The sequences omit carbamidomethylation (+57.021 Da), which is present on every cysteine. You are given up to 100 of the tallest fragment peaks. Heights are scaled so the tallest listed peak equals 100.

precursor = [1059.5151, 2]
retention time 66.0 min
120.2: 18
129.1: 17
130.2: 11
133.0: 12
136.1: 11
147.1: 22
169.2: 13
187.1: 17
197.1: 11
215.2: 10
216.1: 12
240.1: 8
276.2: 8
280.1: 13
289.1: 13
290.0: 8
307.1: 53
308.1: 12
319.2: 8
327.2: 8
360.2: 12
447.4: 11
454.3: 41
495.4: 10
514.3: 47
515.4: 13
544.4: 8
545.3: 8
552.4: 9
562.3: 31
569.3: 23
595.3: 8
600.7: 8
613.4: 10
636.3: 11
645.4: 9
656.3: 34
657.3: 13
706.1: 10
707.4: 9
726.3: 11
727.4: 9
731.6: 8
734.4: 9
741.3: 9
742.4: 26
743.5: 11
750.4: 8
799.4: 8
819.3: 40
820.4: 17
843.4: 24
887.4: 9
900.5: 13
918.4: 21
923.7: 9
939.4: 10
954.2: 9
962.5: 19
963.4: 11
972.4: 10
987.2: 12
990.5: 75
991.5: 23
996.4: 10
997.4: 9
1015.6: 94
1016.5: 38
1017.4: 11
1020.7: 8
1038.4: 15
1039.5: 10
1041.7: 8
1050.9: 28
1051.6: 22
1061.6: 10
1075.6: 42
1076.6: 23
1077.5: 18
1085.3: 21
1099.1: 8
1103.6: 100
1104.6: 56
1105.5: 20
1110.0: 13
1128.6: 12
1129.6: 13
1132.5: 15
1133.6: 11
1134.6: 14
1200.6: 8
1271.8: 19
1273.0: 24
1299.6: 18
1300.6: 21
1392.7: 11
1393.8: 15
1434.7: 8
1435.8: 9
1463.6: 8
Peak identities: 120.2 = imm(F) | 129.1 = y1-H2O | 136.1 = imm(Y) | 147.1 = y1 | 289.1 = y2-H2O | 307.1 = y2 | 454.3 = y3 | 514.3 = b4 | 515.4 = b4 13C | 569.3 = y4 | 595.3 = b5-H2O | 613.4 = b5 | 656.3 = y5 | 657.3 = y5 13C | 742.4 = b6 | 743.5 = b6 13C | 819.3 = y6 | 820.4 = y6 13C | 843.4 = b7 | 918.4 = y7 | 962.5 = a8 | 972.4 = b8-H2O | 990.5 = b8 | 991.5 = b8 13C | 1015.6 = y8 | 1016.5 = y8 13C | 1075.6 = a9 | 1103.6 = b9 | 1104.6 = b9 13C | 1128.6 = y9 | 1200.6 = b10 | 1434.7 = a12
Proposed peptide: ERIDVETFLPVYSDFCK
Conf.: very high, 99%
Runners-up: none
Modifications: only the fixed ones | Formula: C96H144N22O30S | Theoretical neutral mass: 2117.0139 Da | Protein match: EF-hand domain-containing protein (A0A913X7K1) | Species: Exaiptasia diaphana | Precursor neutral mass: 2117.016 Da | Order taken from the database: E1-D4

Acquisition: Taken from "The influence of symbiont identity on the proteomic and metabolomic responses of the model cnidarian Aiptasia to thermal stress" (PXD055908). The sample is from Exaiptasia diaphana. Recorded for this sample: material: host tissue fraction (symbionts removed). Protease for the digest: trypsin. Acquisition: HCD on Orbitrap Fusion Lumos. The fragment scans are low resolution (about ±0.5 m/z).